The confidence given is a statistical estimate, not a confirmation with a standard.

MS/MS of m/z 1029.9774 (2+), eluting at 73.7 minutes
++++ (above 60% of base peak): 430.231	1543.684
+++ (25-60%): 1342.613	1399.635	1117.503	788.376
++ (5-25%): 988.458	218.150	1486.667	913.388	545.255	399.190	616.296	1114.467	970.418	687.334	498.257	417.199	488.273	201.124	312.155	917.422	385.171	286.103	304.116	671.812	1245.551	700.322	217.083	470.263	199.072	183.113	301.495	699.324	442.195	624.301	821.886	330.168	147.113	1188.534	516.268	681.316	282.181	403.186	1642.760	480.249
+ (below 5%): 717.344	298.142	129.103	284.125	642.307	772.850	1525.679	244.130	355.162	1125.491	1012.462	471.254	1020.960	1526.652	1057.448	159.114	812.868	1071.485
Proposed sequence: LSESVGSGPGAEAETAADPDAK
Assignment confidence: 99%
Modifications: none
Chemical formula: C84H135N23O37
Calculated monoisotopic mass: 2057.9389 Da
Precursor mass error: +0.6 ppm
Explained intensity: 83%
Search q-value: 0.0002
From protein: Centromere protein H (CENPH, Q90ZF9)
Species: Gallus gallus
Observed mass: 2057.940 Da
Stretches of unproven order: L1-S2, P19-D20
Peak assignments:
- y(1)-H2O, 129.103
- y(1), 147.113
- b(2)-H2O, 183.113
- internal-SE-H2O, 199.072
- b(2), 201.124
- internal-SE, 217.083
- y(2), 218.150
- internal-SVG, 244.130
- internal-ADP, 284.125
- internal-SES-H2O, 286.103
- internal-SES, 304.116
- b(3)-H2O, 312.155
- b(3), 330.168
- internal-PGAE, 355.162
- b(4)-H2O, 399.190
- internal-SESV, 403.186
- b(4), 417.199
- y(4), 430.231
- a(5), 488.273
- b(5)-H2O, 498.257
- b(5), 516.268
- y(5), 545.255
- y(6), 616.296
- b(7)-H2O, 642.307
- y(14) 2+, 671.812
- y(7), 687.334
- b(8)-H2O, 699.324
- y(15) 2+, 700.322
- b(8), 717.344
- y(8), 788.376
- y(18)-H2O 2+, 812.868
- y(18) 2+, 821.886
- y(9), 917.422
- y(10), 988.458
- y(11), 1117.503
- y(12), 1188.534
- y(13), 1245.551
- y(14), 1342.613
- y(15), 1399.635
- y(16), 1486.667
- y(17)-H2O, 1525.679
- y(17)-NH3, 1526.652
- y(17), 1543.684
- y(18), 1642.760

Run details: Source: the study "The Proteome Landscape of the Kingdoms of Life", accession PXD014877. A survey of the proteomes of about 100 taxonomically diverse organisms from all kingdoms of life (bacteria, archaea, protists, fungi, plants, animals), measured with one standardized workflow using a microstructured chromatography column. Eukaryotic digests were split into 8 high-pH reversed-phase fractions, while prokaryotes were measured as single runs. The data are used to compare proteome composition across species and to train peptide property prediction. Experimental condition: organism: Gallus gallus; fraction: high-pH fraction 7. Proteins were cut into peptides with trypsin. Peptides were fragmented with HCD and the spectra were recorded on Q Exactive.